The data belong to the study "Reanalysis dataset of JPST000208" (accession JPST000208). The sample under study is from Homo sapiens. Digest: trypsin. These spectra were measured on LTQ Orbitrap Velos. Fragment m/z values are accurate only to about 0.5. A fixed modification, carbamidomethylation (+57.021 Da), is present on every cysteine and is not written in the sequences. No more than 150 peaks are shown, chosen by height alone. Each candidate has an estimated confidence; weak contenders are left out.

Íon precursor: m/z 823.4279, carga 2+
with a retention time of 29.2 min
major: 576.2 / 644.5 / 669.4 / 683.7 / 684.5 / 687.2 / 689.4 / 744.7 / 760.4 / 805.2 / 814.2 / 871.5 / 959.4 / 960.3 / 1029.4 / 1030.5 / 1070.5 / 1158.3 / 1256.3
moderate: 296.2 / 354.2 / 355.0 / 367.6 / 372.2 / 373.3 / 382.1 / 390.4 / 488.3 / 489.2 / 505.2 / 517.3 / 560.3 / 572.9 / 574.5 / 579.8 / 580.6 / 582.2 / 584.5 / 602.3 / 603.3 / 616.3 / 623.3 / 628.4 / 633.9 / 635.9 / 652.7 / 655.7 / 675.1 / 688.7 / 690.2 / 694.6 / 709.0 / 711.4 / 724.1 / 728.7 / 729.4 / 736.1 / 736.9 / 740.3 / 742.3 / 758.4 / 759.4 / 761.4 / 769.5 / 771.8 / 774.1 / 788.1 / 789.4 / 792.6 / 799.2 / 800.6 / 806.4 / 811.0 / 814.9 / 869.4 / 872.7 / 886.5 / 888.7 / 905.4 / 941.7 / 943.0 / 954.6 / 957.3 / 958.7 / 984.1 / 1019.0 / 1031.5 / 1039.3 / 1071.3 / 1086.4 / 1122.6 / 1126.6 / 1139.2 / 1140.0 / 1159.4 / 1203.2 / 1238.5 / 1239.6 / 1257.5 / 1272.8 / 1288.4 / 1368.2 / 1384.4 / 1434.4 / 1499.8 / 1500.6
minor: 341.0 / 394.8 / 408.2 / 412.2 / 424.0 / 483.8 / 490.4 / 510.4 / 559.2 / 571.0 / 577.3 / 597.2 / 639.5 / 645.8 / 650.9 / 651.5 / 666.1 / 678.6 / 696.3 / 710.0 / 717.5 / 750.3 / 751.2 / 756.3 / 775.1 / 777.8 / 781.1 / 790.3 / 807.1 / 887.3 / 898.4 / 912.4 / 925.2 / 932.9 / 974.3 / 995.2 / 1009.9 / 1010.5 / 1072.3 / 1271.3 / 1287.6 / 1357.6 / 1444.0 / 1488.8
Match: SAAEEKAAQALSVQDK
Certainty: 99%
PTMs: none | Formula: C68H116N20O27 | Bonds covered: 10 of 15 | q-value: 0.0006 | Protein's organism: Homo sapiens
Explained peaks:
341.0	b4-H2O+
489.2	y4+
490.4	y4+ isotope
559.2	y5-NH3+
576.2	y5+
577.3	y5+ isotope
616.3	b6+
644.5	y12++
669.4	b7-H2O+
687.2	b7+
689.4	y6+
690.2	y6+ isotope
740.3	b8-H2O+
742.3	y7-H2O+
744.7	y14++
758.4	b8+
759.4	b8+ isotope
760.4	y7+
761.4	y7+ isotope
814.2	precursor-H2O++
869.4	b9-NH3+
957.3	b10+
959.4	y9+
960.3	y9+ isotope
1030.5	y10+
1031.5	y10+ isotope
1070.5	b11+
1071.3	b11+ isotope
1238.5	b13-H2O+
1239.6	b13-NH3+
1287.6	y12+
1499.8	b15+
1500.6	b15+ isotope